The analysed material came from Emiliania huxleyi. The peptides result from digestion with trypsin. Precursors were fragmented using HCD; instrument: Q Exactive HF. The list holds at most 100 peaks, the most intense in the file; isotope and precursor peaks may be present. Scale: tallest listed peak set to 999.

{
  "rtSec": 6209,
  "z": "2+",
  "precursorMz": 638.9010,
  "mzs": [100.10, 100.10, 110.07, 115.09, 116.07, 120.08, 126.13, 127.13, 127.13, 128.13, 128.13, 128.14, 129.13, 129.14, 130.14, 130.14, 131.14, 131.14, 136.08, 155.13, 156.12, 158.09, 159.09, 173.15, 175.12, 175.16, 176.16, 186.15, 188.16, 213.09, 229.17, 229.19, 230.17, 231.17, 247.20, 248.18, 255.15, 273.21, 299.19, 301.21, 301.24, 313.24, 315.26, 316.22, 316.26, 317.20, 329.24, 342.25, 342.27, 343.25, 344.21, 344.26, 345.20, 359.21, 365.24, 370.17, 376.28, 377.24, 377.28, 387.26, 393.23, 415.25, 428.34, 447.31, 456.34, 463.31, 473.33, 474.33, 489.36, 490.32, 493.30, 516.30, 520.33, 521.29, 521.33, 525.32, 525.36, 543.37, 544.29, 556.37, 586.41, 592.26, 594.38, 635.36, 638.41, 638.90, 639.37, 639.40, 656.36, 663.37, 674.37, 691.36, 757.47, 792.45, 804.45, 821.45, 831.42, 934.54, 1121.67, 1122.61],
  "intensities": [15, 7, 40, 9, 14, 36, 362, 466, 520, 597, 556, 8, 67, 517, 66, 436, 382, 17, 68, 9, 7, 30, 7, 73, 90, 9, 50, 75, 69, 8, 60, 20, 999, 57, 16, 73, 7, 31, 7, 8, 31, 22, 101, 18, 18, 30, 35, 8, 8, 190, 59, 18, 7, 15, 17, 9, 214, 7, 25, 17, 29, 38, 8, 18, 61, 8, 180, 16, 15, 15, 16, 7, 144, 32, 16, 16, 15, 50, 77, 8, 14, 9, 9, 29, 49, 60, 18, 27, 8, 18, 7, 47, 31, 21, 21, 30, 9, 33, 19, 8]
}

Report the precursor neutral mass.
Mass (neutral) 1275.787 Da, computed as (m/z − 1.00728) × 2.

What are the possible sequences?
(tmt)-IISVDGSK(tmt)
Match confidence: very high

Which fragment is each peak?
{"230.17": "intact tag", "128.13": "tag reporter", "128.13": "tag reporter", "127.13": "tag reporter", "129.14": "tag reporter", "127.13": "tag reporter", "130.14": "tag reporter", "131.14": "tag reporter", "126.13": "tag reporter", "376.28": "y1+", "343.25": "b1+", "520.33": "y3+", "315.26": "a1+", "129.13": "tag reporter", "130.14": "tag reporter", "456.34": "b2+", "638.90": "p++", "231.17": "intact tag iso1", "543.37": "b3+", "934.54": "y7+", "757.47": "b5+", "821.45": "y6+", "635.36": "y4+", "639.40": "p++ iso1", "377.28": "y1+ iso1", "344.26": "b1+ iso1", "316.26": "a1+ iso1", "131.14": "tag reporter", "521.33": "y3+ iso1", "525.36": "b3-H2O+", "128.14": "tag reporter", "428.34": "a2+", "463.31": "y2+"}

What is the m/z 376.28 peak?
The annotation at m/z 376.28 is y1+, which stands for the last residue (K), charge 1+.

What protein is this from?
Uncharacterized protein (EMIHUDRAFT_450657, R1EBL1), residues 1126 to 1133.

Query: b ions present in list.
b1, b2, b3 and b5.